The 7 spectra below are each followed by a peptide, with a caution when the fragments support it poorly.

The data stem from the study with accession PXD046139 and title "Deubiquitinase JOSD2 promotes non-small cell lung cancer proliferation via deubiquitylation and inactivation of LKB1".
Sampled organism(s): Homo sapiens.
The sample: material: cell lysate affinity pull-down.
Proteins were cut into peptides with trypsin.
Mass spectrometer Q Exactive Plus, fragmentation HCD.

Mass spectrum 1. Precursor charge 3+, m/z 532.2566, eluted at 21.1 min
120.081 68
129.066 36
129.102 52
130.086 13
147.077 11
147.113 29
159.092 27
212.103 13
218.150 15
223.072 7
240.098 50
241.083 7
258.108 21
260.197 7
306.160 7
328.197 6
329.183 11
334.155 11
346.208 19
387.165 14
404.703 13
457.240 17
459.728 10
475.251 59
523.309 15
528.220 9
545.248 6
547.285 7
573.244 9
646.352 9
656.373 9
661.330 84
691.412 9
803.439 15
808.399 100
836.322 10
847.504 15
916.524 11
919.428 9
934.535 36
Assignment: C[Carbamidomethyl]PQVEEAIVQSGQK plus a sodium ion in place of a proton (+21.982 Da), site not determined
Estimated confidence: possible
Explained peaks:
120.081 68 ?
129.066 36 ?
129.102 52 y1-H2O
130.086 13 y1-NH3
147.077 11 ?
147.113 29 y1
159.092 27 ?
212.103 13 ?
218.150 15 ?
223.072 7 ?
240.098 50 ?
241.083 7 ?
258.108 21 ?
260.197 7 ?
306.160 7 ?
328.197 6 ?
329.183 11 ?
334.155 11 ?
346.208 19 ?
387.165 14 ?
404.703 13 ?
457.240 17 ?
459.728 10 ?
475.251 59 ?
523.309 15 ?
528.220 9 ?
545.248 6 ?
547.285 7 y5
573.244 9 ?
646.352 9 y6
656.373 9 ?
661.330 84 ?
691.412 9 ?
803.439 15 ?
808.399 100 ?
836.322 10 b7
847.504 15 ?
916.524 11 ?
919.428 9 ?
934.535 36 ?

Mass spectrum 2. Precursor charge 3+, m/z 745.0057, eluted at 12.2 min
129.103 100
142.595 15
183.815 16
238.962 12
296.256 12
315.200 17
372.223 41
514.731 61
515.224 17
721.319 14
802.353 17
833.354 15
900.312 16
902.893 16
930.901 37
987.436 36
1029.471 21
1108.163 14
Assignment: MKLPEHPEGGEPEDDE[Carbamidomethyl]APAK
Estimated confidence: unlikely
Runners-up: MKLPEHPEGGEPED[Carbamidomethyl]DEAPAK (unlikely); MKLPEHPEGGEPEDD[Carbamidomethyl]EAPAK (unlikely); MKLPEHPEGGEPE[Carbamidomethyl]DDEAPAK (unlikely)
Same sequence; the site is what is uncertain.
Explained peaks for the first candidate:
129.103 100 y1-H2O
142.595 15 ?
183.815 16 ?
238.962 12 ?
296.256 12 ?
315.200 17 y3
372.223 41 ?
514.731 61 y9²⁺
515.224 17 ?
721.319 14 ?
802.353 17 y7
833.354 15 ?
900.312 16 ?
902.893 16 ?
930.901 37 y17²⁺
987.436 36 y18²⁺
1029.471 21 ?
1108.163 14 ?

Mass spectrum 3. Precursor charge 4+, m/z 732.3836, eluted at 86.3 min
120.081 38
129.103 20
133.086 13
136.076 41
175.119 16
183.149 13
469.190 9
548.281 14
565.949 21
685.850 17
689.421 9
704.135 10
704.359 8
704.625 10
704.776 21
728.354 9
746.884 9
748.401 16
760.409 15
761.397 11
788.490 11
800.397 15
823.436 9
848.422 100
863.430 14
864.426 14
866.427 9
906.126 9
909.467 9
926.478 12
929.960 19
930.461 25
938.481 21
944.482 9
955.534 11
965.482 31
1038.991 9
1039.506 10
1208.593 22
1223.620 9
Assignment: IPTAKPELFAYPLDWSIVDSILMER with a sodium ion in place of a proton (+21.982 Da) (unlocalised)
Estimated confidence: probable
Explained peaks:
120.081 38 imm F
129.103 20 ?
133.086 13 ?
136.076 41 imm Y
175.119 16 y1
183.149 13 a2
469.190 9 ?
548.281 14 y4
565.949 21 ?
685.850 17 ?
689.421 9 ?
704.135 10 ?
704.359 8 ?
704.625 10 ?
704.776 21 ?
728.354 9 ?
746.884 9 ?
748.401 16 y6
760.409 15 ?
761.397 11 ?
788.490 11 ?
800.397 15 ?
823.436 9 ?
848.422 100 y14²⁺
863.430 14 y7
864.426 14 y7 iso1
866.427 9 ?
906.126 9 y23³⁺
909.467 9 ?
926.478 12 b16²⁺
929.960 19 y15²⁺
930.461 25 y15²⁺ iso1
938.481 21 y24³⁺
944.482 9 y8-H2O
955.534 11 ?
965.482 31 y16²⁺
1038.991 9 y17²⁺
1039.506 10 ?
1208.593 22 y20²⁺
1223.620 9 ?

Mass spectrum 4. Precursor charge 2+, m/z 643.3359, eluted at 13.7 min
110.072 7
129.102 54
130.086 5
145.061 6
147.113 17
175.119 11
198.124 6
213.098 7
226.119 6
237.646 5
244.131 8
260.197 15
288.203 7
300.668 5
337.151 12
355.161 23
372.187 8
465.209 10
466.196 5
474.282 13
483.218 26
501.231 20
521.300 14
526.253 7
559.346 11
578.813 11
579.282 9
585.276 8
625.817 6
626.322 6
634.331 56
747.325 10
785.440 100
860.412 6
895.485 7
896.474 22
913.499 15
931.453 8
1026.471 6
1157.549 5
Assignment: EN[Deamidated]KQPEGLELK
Estimated confidence: confident
Molecular formula: C55H92N14O21; Share of listed intensity explained: 75%
Explained peaks:
110.072 7 ?
129.102 54 y1-H2O
130.086 5 y1-NH3
145.061 6 ?
147.113 17 y1
175.119 11 ?
198.124 6 int(QP-CO)
213.098 7 ?
226.119 6 int(QP)
237.646 5 ?
244.131 8 int(N[Deamidated]K)
260.197 15 y2
288.203 7 ?
300.668 5 ?
337.151 12 ?
355.161 23 b3-H2O
372.187 8 int(N[Deamidated]KQ)
465.209 10 ?
466.196 5 ?
474.282 13 ?
483.218 26 b4-H2O
501.231 20 b4
521.300 14 y9²⁺
526.253 7 int(PEGLE)
559.346 11 y5
578.813 11 y10²⁺
579.282 9 ?
585.276 8 ?
625.817 6 ?
626.322 6 ?
634.331 56 parent-H2O²⁺
747.325 10 ?
785.440 100 y7
860.412 6 ?
895.485 7 y8-H2O
896.474 22 y8-NH3
913.499 15 y8
931.453 8 ?
1026.471 6 b9
1157.549 5 ?

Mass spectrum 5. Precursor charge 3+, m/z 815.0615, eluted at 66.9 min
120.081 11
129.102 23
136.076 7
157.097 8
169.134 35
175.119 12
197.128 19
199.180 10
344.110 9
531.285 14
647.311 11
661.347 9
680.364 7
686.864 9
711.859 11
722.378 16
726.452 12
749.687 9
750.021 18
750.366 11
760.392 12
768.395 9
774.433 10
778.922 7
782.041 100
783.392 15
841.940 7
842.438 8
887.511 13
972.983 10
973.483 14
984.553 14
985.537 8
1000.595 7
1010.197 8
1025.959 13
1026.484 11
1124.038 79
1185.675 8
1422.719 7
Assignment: VPPVLQVLHC[Carbamidomethyl]GDESMLDIGGER with a sodium ion in place of a proton (+21.982 Da) (unlocalised)
Estimated confidence: possible
Explained peaks:
120.081 11 ?
129.102 23 ?
136.076 7 ?
157.097 8 ?
169.134 35 a2
175.119 12 y1
197.128 19 b2
199.180 10 ?
344.110 9 ?
531.285 14 y5
647.311 11 ?
661.347 9 ?
680.364 7 ?
686.864 9 ?
711.859 11 ?
722.378 16 ?
726.452 12 ?
749.687 9 y20³⁺
750.021 18 y20³⁺ iso1
750.366 11 ?
760.392 12 ?
768.395 9 ?
774.433 10 ?
778.922 7 ?
782.041 100 y21³⁺
783.392 15 ?
841.940 7 ?
842.438 8 ?
887.511 13 ?
972.983 10 ?
973.483 14 ?
984.553 14 ?
985.537 8 ?
1000.595 7 ?
1010.197 8 ?
1025.959 13 y18²⁺
1026.484 11 ?
1124.038 79 y20²⁺
1185.675 8 ?
1422.719 7 ?

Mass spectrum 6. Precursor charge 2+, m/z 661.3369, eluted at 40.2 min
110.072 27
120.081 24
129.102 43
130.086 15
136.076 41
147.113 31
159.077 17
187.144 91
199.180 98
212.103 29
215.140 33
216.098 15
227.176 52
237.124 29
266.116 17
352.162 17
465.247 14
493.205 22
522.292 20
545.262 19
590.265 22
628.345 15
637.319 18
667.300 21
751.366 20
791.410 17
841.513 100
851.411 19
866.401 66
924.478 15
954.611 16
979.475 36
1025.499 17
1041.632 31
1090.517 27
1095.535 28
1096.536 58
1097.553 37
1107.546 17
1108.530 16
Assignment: TLQLDNN[Deamidated]FEVK
Estimated confidence: probable
Runners-up: TLQLDN[Deamidated]NFEVK (unlikely)
Same sequence; the site is what is uncertain.
Molecular formula: C58H92N14O21; Share of listed intensity explained: 37%
Explained peaks for the first candidate:
110.072 27 ?
120.081 24 imm F
129.102 43 y1-H2O
130.086 15 y1-NH3
136.076 41 ?
147.113 31 y1
159.077 17 ?
187.144 91 a2
199.180 98 ?
212.103 29 ?
215.140 33 b2
216.098 15 ?
227.176 52 ?
237.124 29 ?
266.116 17 ?
352.162 17 ?
465.247 14 ?
493.205 22 ?
522.292 20 y4
545.262 19 y9-H2O²⁺
590.265 22 ?
628.345 15 ?
637.319 18 y5
667.300 21 ?
751.366 20 y6
791.410 17 ?
841.513 100 ?
851.411 19 ?
866.401 66 y7
924.478 15 ?
954.611 16 ?
979.475 36 y8
1025.499 17 ?
1041.632 31 ?
1090.517 27 y9-NH3
1095.535 28 ?
1096.536 58 ?
1097.553 37 ?
1107.546 17 y9
1108.530 16 ?

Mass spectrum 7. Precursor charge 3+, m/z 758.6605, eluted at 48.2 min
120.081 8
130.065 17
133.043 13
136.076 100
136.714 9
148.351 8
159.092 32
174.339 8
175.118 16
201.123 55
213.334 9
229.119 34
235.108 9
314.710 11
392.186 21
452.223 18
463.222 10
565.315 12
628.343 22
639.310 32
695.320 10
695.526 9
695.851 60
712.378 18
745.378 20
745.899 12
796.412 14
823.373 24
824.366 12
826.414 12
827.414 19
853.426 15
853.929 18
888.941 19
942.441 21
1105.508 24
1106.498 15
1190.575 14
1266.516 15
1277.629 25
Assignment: QNHESVQWC[Carbamidomethyl]YDN[Deamidated]FINYR
Estimated confidence: confident
Molecular formula: C100H136N28O32S; Share of listed intensity explained: 39%
Explained peaks:
120.081 8 imm F
130.065 17 ?
133.043 13 imm C(cam)
136.076 100 imm Y
136.714 9 ?
148.351 8 ?
159.092 32 imm W
174.339 8 ?
175.118 16 y1
201.123 55 ?
213.334 9 ?
229.119 34 ?
235.108 9 ?
314.710 11 ?
392.186 21 ?
452.223 18 y3
463.222 10 ?
565.315 12 y4
628.343 22 ?
639.310 32 ?
695.320 10 b6
695.526 9 ?
695.851 60 ?
712.378 18 y5
745.378 20 ?
745.899 12 ?
796.412 14 ?
823.373 24 b7
824.366 12 ?
826.414 12 ?
827.414 19 y6
853.426 15 ?
853.929 18 ?
888.941 19 ?
942.441 21 y7
1105.508 24 y8
1106.498 15 ?
1190.575 14 ?
1266.516 15 ?
1277.629 25 ?